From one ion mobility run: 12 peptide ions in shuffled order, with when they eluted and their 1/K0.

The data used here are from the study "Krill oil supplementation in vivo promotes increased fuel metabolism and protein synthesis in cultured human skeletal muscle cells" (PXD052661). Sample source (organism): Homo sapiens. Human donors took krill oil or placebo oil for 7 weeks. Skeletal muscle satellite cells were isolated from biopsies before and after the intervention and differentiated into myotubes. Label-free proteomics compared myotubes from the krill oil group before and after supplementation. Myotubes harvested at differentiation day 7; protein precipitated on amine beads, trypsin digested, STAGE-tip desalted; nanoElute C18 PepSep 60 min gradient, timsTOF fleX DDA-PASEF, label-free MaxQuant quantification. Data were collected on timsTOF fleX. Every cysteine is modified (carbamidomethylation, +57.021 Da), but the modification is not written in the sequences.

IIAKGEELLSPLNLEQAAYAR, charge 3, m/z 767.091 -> 1/K0 0.867, RT 39.6 min
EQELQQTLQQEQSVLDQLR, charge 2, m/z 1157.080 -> 1/K0 1.134, RT 43.0 min
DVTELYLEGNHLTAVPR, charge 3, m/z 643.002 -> 1/K0 0.883, RT 34.1 min
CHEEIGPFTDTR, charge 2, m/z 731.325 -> 1/K0 0.922, RT 17.1 min
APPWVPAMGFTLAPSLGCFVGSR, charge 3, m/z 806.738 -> 1/K0 0.996, RT 58.7 min
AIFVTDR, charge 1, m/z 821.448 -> 1/K0 1.203, RT 17.0 min
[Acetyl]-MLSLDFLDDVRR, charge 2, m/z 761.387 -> 1/K0 0.974, RT 56.2 min
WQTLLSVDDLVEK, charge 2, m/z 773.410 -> 1/K0 0.940, RT 44.3 min
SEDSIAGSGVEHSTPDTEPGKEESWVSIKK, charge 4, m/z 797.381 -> 1/K0 0.939, RT 21.5 min
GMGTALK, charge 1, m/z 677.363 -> 1/K0 1.079, RT 8.9 min
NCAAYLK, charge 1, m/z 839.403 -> 1/K0 1.220, RT 9.3 min
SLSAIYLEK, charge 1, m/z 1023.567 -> 1/K0 1.275, RT 24.2 min